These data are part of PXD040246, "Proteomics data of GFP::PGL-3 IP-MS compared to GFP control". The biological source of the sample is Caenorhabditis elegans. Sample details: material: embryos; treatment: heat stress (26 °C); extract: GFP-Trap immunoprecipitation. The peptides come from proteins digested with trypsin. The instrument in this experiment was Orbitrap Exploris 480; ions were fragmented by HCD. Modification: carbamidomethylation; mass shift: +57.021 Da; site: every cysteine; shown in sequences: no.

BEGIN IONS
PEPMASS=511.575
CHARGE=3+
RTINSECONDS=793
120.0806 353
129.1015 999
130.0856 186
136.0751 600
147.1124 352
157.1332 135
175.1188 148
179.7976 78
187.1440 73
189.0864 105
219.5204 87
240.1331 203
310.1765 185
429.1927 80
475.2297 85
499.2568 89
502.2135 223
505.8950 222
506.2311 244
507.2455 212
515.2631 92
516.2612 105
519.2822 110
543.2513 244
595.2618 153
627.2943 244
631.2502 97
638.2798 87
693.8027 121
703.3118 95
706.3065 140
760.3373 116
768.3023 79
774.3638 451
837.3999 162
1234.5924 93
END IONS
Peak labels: 147.1124: y1 +K | 310.1765: y2 +Y | 627.2943: y5 +EST | 774.3638: y6 +F | 516.2612: y8 2+ +EK | 638.2798: y10 2+ +ED | 502.2135: b4 | 631.2502: b5 +E | 693.8027: b11 2+ | 129.1015: y1-H2O | 130.0856: y1-NH3 | 507.2455: y8-H2O 2+ | 240.1331: b2-H2O | 505.8950: precursor-NH3 3+ | 189.0864: int(ST) | 120.0806: imm. F | 136.0751: imm. Y | 506.2311: precursor-NH3 3+ M+1
Best match: KEEDEKFESTYK
Est. probability: 0.99
PTMs: none
Molecular formula: C67H101N15O26
Organism: Caenorhabditis elegans
Measured neutral mass: 1531.703 Da
Order taken from the database: K1-E2, E3-D4, E8-T10